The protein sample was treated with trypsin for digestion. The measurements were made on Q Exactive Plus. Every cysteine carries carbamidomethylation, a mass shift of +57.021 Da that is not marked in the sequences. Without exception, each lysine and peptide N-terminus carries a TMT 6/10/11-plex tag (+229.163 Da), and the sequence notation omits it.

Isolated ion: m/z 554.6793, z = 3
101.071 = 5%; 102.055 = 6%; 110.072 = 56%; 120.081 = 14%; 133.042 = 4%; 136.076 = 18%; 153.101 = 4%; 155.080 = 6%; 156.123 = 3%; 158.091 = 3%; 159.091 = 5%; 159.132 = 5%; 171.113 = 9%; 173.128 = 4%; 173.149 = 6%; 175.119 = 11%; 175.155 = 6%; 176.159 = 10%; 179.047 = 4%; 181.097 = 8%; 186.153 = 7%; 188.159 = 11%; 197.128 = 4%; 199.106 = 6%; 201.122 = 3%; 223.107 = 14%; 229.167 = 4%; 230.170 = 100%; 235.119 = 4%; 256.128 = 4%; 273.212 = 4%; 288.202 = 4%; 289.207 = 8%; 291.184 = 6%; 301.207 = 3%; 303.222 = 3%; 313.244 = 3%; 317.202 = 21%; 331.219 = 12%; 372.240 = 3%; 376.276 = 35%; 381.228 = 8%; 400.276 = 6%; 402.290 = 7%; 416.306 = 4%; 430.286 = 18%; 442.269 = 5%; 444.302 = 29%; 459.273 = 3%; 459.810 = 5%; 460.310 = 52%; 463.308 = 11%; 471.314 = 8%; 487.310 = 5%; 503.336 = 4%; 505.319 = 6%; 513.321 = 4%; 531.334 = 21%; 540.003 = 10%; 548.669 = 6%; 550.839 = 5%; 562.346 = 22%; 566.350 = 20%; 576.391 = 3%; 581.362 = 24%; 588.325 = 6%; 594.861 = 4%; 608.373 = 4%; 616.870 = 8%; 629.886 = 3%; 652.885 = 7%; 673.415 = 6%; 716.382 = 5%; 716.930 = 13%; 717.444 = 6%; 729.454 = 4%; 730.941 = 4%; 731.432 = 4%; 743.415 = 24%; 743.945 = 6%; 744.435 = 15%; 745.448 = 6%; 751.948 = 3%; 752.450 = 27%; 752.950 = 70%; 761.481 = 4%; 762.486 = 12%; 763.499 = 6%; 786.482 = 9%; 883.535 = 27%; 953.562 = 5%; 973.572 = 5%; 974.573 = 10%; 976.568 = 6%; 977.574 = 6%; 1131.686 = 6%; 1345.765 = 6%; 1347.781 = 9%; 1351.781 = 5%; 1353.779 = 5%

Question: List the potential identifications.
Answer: SLTPDKWK
Chance of being right: 0.99

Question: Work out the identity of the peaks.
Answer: 159.091 [imm. W], 230.170 [cleaved tag], 289.207 [a1], 317.202 [b1], 376.276 [y1], 402.290 [a2], 430.286 [b2], 460.310 [y3 2+], 503.336 [a3], 513.321 [b3-H2O], 531.334 [b3], 548.669 [precursor-H2O 3+], 550.839 [b6 2+], 566.350 [y5 2+], 616.870 [y6 2+], 673.415 [y7 2+], 743.415 [b5], 1131.686 [y5]